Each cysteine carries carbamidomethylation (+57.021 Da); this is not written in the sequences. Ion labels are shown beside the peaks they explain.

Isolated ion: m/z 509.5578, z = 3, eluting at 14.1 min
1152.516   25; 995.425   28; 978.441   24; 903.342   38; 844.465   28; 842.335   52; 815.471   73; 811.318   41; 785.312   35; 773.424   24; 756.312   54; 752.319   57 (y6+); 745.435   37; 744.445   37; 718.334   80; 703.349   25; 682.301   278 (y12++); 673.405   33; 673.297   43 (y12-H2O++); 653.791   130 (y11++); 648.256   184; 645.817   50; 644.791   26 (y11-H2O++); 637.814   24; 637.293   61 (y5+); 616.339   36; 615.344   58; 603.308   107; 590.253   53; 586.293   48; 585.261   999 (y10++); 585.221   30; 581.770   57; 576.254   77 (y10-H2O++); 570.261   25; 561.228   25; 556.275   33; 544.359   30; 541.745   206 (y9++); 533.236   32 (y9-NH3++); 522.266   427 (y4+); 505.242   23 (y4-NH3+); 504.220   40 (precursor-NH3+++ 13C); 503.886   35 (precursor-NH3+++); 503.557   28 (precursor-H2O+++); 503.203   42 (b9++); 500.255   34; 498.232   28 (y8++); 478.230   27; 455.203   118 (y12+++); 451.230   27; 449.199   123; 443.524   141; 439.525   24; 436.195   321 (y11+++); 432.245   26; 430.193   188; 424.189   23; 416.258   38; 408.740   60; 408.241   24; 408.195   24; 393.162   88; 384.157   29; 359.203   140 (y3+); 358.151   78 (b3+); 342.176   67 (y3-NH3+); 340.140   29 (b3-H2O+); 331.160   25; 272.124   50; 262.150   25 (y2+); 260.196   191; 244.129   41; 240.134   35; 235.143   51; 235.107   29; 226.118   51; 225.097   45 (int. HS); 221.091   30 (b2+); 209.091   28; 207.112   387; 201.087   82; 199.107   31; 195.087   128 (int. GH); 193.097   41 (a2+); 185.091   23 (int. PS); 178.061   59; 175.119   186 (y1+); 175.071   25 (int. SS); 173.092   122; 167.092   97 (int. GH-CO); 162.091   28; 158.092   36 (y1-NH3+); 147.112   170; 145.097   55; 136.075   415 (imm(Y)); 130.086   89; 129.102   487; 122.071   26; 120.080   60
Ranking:
  YGHSSSRDDYPSR (prob. 0.99)
Chemical formula: C63H91N21O24
Monoisotopic mass: 1525.6546 Da
Precursor mass error: -2.0 ppm
Share of listed intensity explained: 50%
Bond coverage: 11 of 12
Precursor neutral mass: 1525.652 Da
Probable co-eluting peptide: AEAAEKLQR, 2+, precursor 508.28. Ions: b2+ 201.087, b3+ 272.124, y3+ 416.258, y4+ 544.359, y7+ 815.471

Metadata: Material from Homo sapiens was analysed. Conditions of this sample: clinical group: histologically normal; time: fetal; material: gut; extract: basic reversed-phase peptide fractionation; method: basic reversed-phase fractionation, LTQ Orbitrap Elite; fraction: 07. Fragmentation | HCD.